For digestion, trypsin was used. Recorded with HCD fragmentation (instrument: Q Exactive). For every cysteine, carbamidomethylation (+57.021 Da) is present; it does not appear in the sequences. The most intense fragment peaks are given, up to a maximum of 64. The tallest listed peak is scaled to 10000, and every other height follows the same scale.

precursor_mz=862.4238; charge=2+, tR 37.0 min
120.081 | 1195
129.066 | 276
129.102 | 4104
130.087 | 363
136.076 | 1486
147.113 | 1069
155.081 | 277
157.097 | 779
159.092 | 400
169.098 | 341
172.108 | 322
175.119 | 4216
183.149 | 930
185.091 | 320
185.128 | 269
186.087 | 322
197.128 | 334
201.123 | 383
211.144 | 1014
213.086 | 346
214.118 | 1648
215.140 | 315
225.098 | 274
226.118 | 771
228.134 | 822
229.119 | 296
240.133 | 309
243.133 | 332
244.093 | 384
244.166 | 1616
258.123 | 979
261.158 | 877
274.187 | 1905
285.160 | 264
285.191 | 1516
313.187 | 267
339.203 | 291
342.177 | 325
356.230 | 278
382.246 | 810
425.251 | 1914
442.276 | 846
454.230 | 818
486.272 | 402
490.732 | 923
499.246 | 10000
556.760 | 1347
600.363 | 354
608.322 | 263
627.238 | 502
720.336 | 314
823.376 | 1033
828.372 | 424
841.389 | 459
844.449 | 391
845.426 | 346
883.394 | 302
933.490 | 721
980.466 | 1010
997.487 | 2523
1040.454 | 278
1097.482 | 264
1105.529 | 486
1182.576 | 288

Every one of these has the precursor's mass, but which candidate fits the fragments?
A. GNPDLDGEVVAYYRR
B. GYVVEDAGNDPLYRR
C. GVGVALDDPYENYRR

Answer: C (GVGVALDDPYENYRR).

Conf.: secure, 99%
Assignments: 499.25 y7++, 175.12 y1+, 129.10 a2+, 997.49 y7+, 214.12 b3+, 285.19 a4+, 136.08 imm Y, 556.76 y8++, 823.38 PYENYR internal, 980.47 y7-NH3+, 490.73 y7-NH3++, 228.13 GVA internal, 157.10 b2+, 244.09 EN internal, 201.12 LD-CO internal, 213.09 DP internal, 185.09 DP-CO internal, 720.34 y5-NH3+, 229.12 LD internal, 185.13 AL internal, 313.19 b4+, 608.32 y4+